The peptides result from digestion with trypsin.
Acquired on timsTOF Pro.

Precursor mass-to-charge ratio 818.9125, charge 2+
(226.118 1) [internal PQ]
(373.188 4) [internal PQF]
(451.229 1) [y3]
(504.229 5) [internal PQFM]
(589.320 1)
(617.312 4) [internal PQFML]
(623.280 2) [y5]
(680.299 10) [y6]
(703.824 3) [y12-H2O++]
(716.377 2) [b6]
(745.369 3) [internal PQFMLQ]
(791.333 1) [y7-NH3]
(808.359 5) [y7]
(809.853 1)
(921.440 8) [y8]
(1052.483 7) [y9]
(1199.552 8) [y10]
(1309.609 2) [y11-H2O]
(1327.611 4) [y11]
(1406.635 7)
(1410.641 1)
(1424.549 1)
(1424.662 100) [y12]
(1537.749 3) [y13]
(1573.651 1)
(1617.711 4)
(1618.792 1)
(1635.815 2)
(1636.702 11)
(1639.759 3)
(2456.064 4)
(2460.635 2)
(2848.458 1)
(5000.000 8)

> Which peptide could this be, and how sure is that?
VIPQFMLQGGDFER
Assignment confidence: almost certain
Close rivals: n/a